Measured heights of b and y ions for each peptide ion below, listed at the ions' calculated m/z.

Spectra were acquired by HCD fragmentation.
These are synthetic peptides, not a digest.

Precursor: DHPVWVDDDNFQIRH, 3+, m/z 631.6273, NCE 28
156.08	420	y1
253.09	999	b2
312.18	100	y2
350.15	30	b3
350.70	50	y5²⁺
449.21	80	b4
465.23	60	y7²⁺
522.75	50	y8²⁺
553.32	190	y4
580.26	60	y9²⁺
629.79	40	y10²⁺
635.29	110	b5
700.39	100	y5
722.83	220	y11²⁺
734.36	50	b6
772.37	90	y12²⁺
814.43	70	y6
820.89	669	y13²⁺
849.39	30	b7
869.40	50	b14²⁺
929.46	60	y7
1044.49	40	y8
1079.44	70	b9
1159.51	120	y9
1193.49	60	b10
1258.58	60	y10
1444.66	40	y11

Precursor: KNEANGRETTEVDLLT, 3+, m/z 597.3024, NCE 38
120.07	440	y1
233.15	120	y2
243.15	50	b2
372.19	50	b3
500.74	40	b9²⁺
551.27	70	b10²⁺
615.79	450	b11²⁺
665.32	130	b12²⁺
722.84	999	b13²⁺
770.39	30	b7
779.38	60	b14²⁺
899.43	20	b8
1000.48	20	b9
1230.57	20	b11
1444.67	50	b13

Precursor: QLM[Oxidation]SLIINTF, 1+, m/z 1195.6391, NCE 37
166.09	34	y1
242.15	999	b2
267.13	138	y2
389.19	792	b3
476.22	517	b4
589.30	344	b5
702.39	103	b6

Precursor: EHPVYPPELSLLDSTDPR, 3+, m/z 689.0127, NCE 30
175.12	40	y1
267.11	120	b2
272.17	999	y2
362.18	70	b6²⁺
410.70	40	b7²⁺
463.23	40	b4
475.22	70	b8²⁺
488.25	30	y4
531.77	40	b9²⁺
575.28	180	y5
623.32	20	y11²⁺
626.29	270	b5
690.31	310	y6
723.35	50	b6
803.39	250	y7
916.47	60	y8
949.44	180	b8
1003.51	80	y9
1062.53	40	b9
1116.59	20	y10
1149.56	40	b10
1245.63	10	y11

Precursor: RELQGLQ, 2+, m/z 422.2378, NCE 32
147.08	879	y1
260.16	50	y2
264.15	70	b4²⁺
286.15	30	b2
399.24	90	b3
527.29	150	b4
584.32	999	b5
697.40	360	b6

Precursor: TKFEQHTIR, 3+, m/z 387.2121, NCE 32
175.12	529	y1
230.15	140	b2
263.66	320	y4²⁺
288.20	300	y2
327.69	60	y5²⁺
377.22	50	b3
389.25	999	y3
392.21	140	y6²⁺
465.74	579	y7²⁺
506.26	30	b4
526.31	879	y4
529.79	130	y8²⁺
654.37	749	y5
783.41	420	y6
930.48	150	y7

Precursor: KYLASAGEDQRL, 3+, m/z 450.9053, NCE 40
132.10	90	y1
288.20	150	y2
292.17	40	b2
405.25	100	b3
416.26	999	y3
476.29	140	b4
531.29	480	y4
563.32	210	b5
634.36	30	b6
660.33	130	y5
691.38	40	b7
717.35	420	y6
788.39	40	y7

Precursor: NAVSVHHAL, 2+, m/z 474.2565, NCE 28
132.10	150	y1
186.09	649	b2
203.14	80	y2
285.16	470	b3
332.18	90	y6²⁺
340.20	240	y3
381.72	290	y7²⁺
417.24	370	y8²⁺
477.26	170	y4
576.33	100	y5
663.36	999	y6
762.43	649	y7

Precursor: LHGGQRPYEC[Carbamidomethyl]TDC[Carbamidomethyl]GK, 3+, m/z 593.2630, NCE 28
147.11	20	y1
204.13	20	y2
251.15	290	b2
308.17	20	b3
364.16	90	y3
707.81	50	b12²⁺
735.81	60	y12²⁺
740.27	10	y6
764.32	999	y13²⁺
787.83	10	b13²⁺
832.85	30	y14²⁺
1129.43	10	y9

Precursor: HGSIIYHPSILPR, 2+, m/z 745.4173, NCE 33
175.12	333	y1
195.09	545	b2
272.17	91	y2
282.12	303	b3
385.26	91	y3
395.20	303	b4
508.29	212	b5
648.38	61	y11²⁺
671.35	333	b6
676.89	151	y12²⁺
682.42	999	y6
808.41	212	b7
819.48	666	y7
982.55	787	y8
992.49	91	b9
1095.63	394	y9
1208.71	242	y10
1295.75	242	y11
1352.77	212	y12

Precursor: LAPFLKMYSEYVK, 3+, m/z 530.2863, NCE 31
147.11	200	y1
185.13	323	b2
246.18	77	y2
409.24	77	y3
524.26	108	y8²⁺
538.29	46	y4
580.80	261	y9²⁺
625.32	169	y5
654.34	384	y10²⁺
702.87	999	y11²⁺
738.38	154	y12²⁺
788.38	184	y6
919.42	261	y7
1047.52	184	y8
1160.60	138	y9